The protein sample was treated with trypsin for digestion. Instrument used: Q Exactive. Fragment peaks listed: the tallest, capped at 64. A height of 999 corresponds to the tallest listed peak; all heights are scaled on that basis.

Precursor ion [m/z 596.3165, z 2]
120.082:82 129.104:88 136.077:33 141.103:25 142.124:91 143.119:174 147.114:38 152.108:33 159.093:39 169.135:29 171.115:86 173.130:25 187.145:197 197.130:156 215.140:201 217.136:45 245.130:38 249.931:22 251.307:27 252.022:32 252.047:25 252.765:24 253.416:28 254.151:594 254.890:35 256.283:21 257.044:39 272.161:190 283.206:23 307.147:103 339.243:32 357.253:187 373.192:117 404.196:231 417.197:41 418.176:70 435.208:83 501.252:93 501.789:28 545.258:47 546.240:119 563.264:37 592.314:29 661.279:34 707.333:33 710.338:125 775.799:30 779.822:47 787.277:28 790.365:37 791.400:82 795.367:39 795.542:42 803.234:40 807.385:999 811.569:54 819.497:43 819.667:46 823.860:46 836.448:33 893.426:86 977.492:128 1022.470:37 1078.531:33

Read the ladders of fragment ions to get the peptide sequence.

The precursor ion (m/z 596.3165, charge 2+) has a neutral mass of 1190.618 Da.

y series, read from the C-terminus, starting from water plus a proton (19.018):
y1 147.114: +128.096 = K
y2 307.147: +160.033 = C(+57.02)
y3 435.208: +128.061 = Q
y4 563.264: +128.056 = Q
y5 710.338: +147.074 = F
y6 807.385: +97.047 = P
y8 977.492: +170.107 = perhaps A + V, or G + L/I (order unknown)
y9 1078.531: +101.039 = T
MH+ - last y ion: 113.09 = L/I

b ladder (N-terminus first), start = proton (1.007):
b2 215.140: +214.133 = perhaps L/I + T (order unknown)
b3 272.161: +57.021 = G

b 272.161 plus y 807.385 differs from the neutral mass plus two protons by 113.09 = L/I

LTGLPFQQC(cam)K, calculated mass 1190.612 Da, is the peptide that was matched. Note that the steps do not separate L from I.

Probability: 99%
Fragment annotation: y1 +K = 147.11, y2 +C(cam) = 307.15, y3 +Q = 435.21, y4 +Q = 563.26, y5 +F = 710.34, y6 +P = 807.39, y6++ = 404.20, y8 +GL = 977.49, y9 +T = 1078.53, b2 +LT = 215.14, b3 +G = 272.16, y1-H2O = 129.10, y3-NH3 = 418.18, y4-NH3 = 546.24, y6-NH3 = 790.37, b2-H2O = 197.13, b3-H2O = 254.15, a2 = 187.15, GL-CO internal = 143.12, GL internal = 171.12, PF-CO internal = 217.14, PF internal = 245.13, PFQ internal = 373.19, PFQQ internal = 501.25, PFQQC(cam) internal = 661.28, immonium F = 120.08